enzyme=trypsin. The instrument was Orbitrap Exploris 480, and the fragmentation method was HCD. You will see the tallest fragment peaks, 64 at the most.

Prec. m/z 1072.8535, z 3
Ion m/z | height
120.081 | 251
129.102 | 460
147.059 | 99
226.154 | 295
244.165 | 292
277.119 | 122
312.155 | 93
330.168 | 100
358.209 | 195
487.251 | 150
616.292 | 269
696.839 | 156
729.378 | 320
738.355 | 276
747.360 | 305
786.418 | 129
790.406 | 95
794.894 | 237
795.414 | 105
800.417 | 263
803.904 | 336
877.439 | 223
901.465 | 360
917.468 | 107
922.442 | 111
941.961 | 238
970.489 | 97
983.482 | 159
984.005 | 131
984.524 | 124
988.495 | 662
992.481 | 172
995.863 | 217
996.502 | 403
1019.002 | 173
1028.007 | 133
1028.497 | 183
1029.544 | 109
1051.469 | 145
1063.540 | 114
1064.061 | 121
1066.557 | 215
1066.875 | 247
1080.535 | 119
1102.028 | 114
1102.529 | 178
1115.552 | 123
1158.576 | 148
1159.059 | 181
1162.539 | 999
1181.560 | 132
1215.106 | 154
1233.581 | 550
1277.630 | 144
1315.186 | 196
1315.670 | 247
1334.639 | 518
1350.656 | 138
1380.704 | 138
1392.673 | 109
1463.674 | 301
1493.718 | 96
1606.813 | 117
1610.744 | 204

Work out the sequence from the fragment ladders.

Neutral precursor mass: 3215.539 Da, from m/z 1072.8535 at charge 3+.

Here is the y series, read from the C-terminus and starting from water plus a proton (19.018):
y2 244.165: +225.147 = possibly K + P
y3 358.209: +114.044 = N
y4 487.251: +129.042 = E
y5 616.292: +129.041 = E
y6 729.378: +113.086 = L/I
y7 800.417: +71.039 = A
y8 901.465: +101.048 = T
y9 988.495: +87.030 = S
y ion 1162.539: +174.044 = possibly A + C
y ion 1233.581: +71.042 = A
y ion 1334.639: +101.058 = T
y ion 1463.674: +129.035 = E
y ion 1610.744: +147.070 = F
MH+ exceeds the last y ion by 1605.80, corresponding to a stretch that the mass alone does not identify

We read the b series from the N-terminus, starting from a proton (1.007):
b ion 922.442: +921.435 = a stretch that the mass alone does not identify
b ion 1051.469: +129.027 = E
b ion 1277.630: +226.161 = tentatively L/I + L/I
b ion 1392.673: +115.043 = D
b ion 1493.718: +101.045 = T
b ion 1606.813: +113.095 = L/I

Sequence with mass gaps: [gap 921.435]E[gap 226.161]DTLFETA[gap 174.044]STALEEN[gap 225.147]. Each L may be isoleucine.

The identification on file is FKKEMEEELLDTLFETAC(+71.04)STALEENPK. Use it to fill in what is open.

The gap of 921.435 is FKKEMEE, calculated 921.427.
The gap of 226.161 is LL, calculated 226.168.
The gap of 174.044 is C(+71.04), calculated 174.046.
The gap of 225.147 is PK, calculated 225.148.
Its calculated mass is 3215.525 Da, and the precursor gives 3215.539.

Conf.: probable
Matched peaks:
immonium F	120.081
y1-H2O	129.102
y2-H2O	226.154
y2	244.165
internal-FE	277.119
internal-LDT-H2O	312.155
internal-LDT	330.168
y3	358.209
y4	487.251
y5	616.292
b11++	696.839
y6	729.378
b12-H2O++	738.355
b12++	747.360
b13-H2O++	794.894
y7	800.417
b13++	803.904
b14++	877.439
y8	901.465
b7	922.442
b15++	941.961
y9-H2O	970.489
b16-H2O++	983.482
y9	988.495
b16++	992.481
b17-H2O++	1019.002
b17++	1028.007
b8	1051.469
y10	1162.539
y11	1233.581
b10	1277.630
y12	1334.639
b11	1392.673
y13	1463.674
b12	1493.718
b13	1606.813
y14	1610.744